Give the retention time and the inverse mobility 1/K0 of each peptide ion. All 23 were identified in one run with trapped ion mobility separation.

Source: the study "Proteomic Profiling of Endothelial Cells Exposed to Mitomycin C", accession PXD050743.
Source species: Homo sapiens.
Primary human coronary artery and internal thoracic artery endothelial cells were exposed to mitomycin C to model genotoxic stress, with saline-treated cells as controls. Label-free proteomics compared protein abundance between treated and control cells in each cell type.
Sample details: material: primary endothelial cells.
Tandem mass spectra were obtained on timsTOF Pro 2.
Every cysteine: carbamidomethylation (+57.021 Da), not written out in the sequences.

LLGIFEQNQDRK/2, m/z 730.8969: 29.9 min, 1/K0 1.020
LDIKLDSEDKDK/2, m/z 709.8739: 15.4 min, 1/K0 0.998
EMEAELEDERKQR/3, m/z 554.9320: 9.6 min, 1/K0 0.802
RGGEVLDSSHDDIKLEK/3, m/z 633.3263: 14.9 min, 1/K0 0.908
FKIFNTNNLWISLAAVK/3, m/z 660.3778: 59.4 min, 1/K0 0.926
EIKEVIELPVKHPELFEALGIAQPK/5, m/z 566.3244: 54.2 min, 1/K0 0.861
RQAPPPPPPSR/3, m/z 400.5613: 6.2 min, 1/K0 0.751
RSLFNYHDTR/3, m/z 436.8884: 12.7 min, 1/K0 0.753
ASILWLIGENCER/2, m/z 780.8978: 54.6 min, 1/K0 1.031
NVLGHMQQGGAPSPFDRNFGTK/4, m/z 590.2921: 28.9 min, 1/K0 0.885
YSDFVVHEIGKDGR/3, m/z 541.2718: 19.7 min, 1/K0 0.842
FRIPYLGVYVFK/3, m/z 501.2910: 57.1 min, 1/K0 0.798
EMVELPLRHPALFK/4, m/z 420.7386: 39.3 min, 1/K0 0.772
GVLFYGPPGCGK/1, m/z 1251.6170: 30.8 min, 1/K0 1.532
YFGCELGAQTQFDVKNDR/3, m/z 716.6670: 30.3 min, 1/K0 0.919
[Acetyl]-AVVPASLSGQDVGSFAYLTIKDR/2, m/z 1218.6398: 57.2 min, 1/K0 1.401
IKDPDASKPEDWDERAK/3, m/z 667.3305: 11.1 min, 1/K0 0.853
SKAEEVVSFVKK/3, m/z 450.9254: 16.2 min, 1/K0 0.745
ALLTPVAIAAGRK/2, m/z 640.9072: 31.5 min, 1/K0 1.016
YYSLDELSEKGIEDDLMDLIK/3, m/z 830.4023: 61.5 min, 1/K0 1.037
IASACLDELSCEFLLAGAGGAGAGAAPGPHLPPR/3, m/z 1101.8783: 57.0 min, 1/K0 1.269
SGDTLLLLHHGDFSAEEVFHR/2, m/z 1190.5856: 42.6 min, 1/K0 1.286
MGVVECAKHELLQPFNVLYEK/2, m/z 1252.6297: 52.3 min, 1/K0 1.393